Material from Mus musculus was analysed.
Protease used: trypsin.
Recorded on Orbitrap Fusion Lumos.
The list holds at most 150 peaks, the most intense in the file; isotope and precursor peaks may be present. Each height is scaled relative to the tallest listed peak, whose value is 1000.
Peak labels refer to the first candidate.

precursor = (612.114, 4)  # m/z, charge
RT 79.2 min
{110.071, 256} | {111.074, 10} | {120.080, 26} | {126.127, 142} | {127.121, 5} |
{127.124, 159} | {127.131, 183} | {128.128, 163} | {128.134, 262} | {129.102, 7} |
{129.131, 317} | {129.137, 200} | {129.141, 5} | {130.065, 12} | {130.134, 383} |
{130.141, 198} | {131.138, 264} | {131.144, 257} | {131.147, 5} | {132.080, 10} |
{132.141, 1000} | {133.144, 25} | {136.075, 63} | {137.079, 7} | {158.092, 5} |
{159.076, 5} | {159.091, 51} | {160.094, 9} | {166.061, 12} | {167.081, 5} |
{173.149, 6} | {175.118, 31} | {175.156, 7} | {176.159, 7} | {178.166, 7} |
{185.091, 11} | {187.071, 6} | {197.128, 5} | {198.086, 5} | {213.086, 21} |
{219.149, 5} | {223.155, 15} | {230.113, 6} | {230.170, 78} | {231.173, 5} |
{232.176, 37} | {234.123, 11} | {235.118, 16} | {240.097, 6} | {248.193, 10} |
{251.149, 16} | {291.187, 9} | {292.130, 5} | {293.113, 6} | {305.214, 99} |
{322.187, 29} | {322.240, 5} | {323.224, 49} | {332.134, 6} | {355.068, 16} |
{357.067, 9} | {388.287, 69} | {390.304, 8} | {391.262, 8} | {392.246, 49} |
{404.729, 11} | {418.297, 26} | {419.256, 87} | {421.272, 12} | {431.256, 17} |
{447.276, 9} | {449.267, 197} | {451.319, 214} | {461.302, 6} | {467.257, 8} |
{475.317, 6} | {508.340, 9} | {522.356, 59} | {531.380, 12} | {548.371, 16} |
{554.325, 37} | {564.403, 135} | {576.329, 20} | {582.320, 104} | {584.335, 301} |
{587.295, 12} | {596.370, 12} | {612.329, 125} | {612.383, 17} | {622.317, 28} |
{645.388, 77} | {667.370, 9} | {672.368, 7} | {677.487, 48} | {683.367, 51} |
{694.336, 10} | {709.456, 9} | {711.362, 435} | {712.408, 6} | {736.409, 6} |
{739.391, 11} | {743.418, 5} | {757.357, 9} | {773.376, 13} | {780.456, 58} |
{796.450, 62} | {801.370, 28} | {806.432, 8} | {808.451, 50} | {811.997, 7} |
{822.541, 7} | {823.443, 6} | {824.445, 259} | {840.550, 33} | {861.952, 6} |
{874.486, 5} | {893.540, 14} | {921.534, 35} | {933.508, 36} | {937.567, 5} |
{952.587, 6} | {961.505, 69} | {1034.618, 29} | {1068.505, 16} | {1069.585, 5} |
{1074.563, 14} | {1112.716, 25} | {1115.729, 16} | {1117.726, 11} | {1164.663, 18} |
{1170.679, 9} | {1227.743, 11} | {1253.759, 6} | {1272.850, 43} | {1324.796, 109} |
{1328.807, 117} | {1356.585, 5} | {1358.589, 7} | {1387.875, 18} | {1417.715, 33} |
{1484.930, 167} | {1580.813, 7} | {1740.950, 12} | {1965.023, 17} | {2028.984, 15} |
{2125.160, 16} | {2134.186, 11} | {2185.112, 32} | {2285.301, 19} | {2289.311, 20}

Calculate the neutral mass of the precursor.
Neutral mass = 4 × (m/z − 1.00728) = 2444.427 Da.

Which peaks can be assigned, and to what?
451.32 y1 +K(tmtpro), 564.40 y2 +L, 677.49 y3 +I, 840.55 y4 +Y, 1272.85 y5 +K(tmtpro), 1387.88 y6 +D, 1484.93 y7 +P, 419.26 b1 +(tmtpro)-N, 582.32 b2 +Y, 711.36 b3 +E, 824.45 b4 +L, 961.51 b5 +H, 587.30 b7++ +PD, 822.54 y4-H2O, 694.34 b3-NH3, 806.43 b4-H2O, 391.26 a1, 554.33 a2, 683.37 a3, 796.45 a4, 933.51 a5, 185.09 int. PD-CO, 213.09 int. PD, 223.16 int. LH-CO, 235.12 int. HP, 251.15 int. LH, 293.11 int. YE, 596.37 int. K(tmtpro)Y, 645.39 int. PDK(tmtpro), 709.46 int. K(tmtpro)YI, 808.45 int. PDK(tmtpro)Y, 921.53 int. PDK(tmtpro)YI, 1034.62 int. PDK(tmtpro)YIL, 110.07 imm. H, 136.08 imm. Y, 305.21 tag ion, 126.13 tag reporter, 127.12 tag reporter, 127.12 tag reporter, 127.13 tag reporter, 128.13 tag reporter, 128.13 tag reporter, 129.13 tag reporter, 129.14 tag reporter, 129.14 tag reporter, 130.13 tag reporter, 130.14 tag reporter, 131.14 tag reporter, 131.14 tag reporter, 131.15 tag reporter, 132.14 tag reporter, 133.14 tag reporter, 111.07 imm. H M+1, 137.08 imm. Y M+1

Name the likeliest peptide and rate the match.
* (tmtpro)-NYELHPDK(tmtpro)YILK(tmtpro)	99%

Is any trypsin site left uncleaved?
The sequence shows 1: after K8.

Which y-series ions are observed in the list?
y1, y2, y3, y4, y5, y6 and y7.

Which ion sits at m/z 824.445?
That peak, m/z 824.445, is b4: the first 4 residues (NYEL), charge 1+.

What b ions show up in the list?
b1, b2, b3, b4, b5 and b7.